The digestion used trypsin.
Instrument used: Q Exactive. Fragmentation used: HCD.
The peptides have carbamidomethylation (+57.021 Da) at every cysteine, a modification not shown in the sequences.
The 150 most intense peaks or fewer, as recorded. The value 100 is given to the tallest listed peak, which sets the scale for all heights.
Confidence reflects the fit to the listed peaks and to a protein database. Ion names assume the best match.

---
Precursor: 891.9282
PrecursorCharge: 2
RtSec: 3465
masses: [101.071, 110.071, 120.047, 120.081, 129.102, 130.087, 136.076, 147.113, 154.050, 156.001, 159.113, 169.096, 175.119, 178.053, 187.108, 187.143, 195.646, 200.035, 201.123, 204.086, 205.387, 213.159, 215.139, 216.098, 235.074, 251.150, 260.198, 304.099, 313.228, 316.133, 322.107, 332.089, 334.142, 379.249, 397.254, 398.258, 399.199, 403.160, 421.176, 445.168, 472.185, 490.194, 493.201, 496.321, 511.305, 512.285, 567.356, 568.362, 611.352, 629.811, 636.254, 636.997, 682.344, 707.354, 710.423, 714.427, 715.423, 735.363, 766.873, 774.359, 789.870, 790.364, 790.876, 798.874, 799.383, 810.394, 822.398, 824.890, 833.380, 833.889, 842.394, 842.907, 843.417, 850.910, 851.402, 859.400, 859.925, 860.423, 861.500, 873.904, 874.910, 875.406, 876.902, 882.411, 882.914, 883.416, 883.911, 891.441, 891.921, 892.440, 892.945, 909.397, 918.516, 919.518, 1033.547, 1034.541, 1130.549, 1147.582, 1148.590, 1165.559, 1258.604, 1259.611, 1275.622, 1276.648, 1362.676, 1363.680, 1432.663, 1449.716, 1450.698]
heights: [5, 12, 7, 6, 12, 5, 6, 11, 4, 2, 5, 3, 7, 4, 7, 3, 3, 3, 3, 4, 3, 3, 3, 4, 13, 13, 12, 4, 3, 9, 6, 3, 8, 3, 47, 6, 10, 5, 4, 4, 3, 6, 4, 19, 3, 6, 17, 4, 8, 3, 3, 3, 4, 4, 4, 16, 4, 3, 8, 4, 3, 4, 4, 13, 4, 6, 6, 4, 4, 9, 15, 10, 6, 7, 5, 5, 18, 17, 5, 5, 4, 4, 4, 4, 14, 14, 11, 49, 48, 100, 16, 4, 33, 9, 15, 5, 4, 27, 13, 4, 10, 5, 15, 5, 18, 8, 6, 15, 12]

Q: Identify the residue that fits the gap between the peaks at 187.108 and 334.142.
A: The match is methionine (M) with oxidation: gap 147.034, residue mass 147.035.

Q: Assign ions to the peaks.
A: 147.113 [y1 +K] | 260.198 [y2 +L] | 397.254 [y3 +H] | 496.321 [y4 +V] | 567.356 [y5 +A] | 714.427 [y6 +F] | 861.500 [y7 +F] | 918.516 [y8 +G] | 1033.547 [y9 +D] | 1147.582 [y10 +N] | 1275.622 [y11 +Q] | 1362.676 [y12 +S] | 1449.716 [y13 +S] | 798.874 [y14²⁺ +M[Oxidation]] | 842.394 [y15²⁺ +S] | 187.108 [b2 +VS] | 334.142 [b3 +M[Oxidation]] | 421.176 [b4 +S] | 636.254 [b6 +SQ] | 129.102 [y1-H2O] | 130.087 [y1-NH3] | 1130.549 [y10-NH3] | 1258.604 [y11-NH3] | 629.811 [y11-NH3²⁺] | 1432.663 [y13-NH3] | 766.873 [y14-CH4SO²⁺] | 789.870 [y14-H2O²⁺] | 790.364 [y14-NH3²⁺] | 810.394 [y15-CH4SO²⁺] | 833.380 [y15-H2O²⁺] | 833.889 [y15-NH3²⁺] | 169.096 [b2-H2O] | 316.133 [b3-H2O] | 403.160 [b4-H2O] | 490.194 [b5-H2O] | 159.113 [a2] | 859.925 [p-CH4SO²⁺] | 882.914 [p-H2O²⁺] | 891.921 [p²⁺] | 216.098 [SQ internal] | 235.074 [SM[Oxidation] internal] | 251.150 [HL internal] | 322.107 [SM[Oxidation]S internal] | 445.168 [SQND internal] | 101.071 [immonium Q] | 110.071 [immonium H] | 120.081 [immonium F] | 398.258 [y3 isotope] | 568.362 [y5 isotope] | 799.383 [y14²⁺ isotope] | 860.423 [p-CH4SO²⁺ isotope] | 883.416 [p-H2O²⁺ isotope] | 883.911 [p-H2O²⁺ 2nd isotope] | 919.518 [y8 isotope] | 1148.590 [y10 isotope] | 1259.611 [y11-NH3 isotope] | 1363.680 [y12 isotope]

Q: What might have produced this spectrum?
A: VSM[Oxidation]SSQNDGFFAVHLK
Certainty: 0.99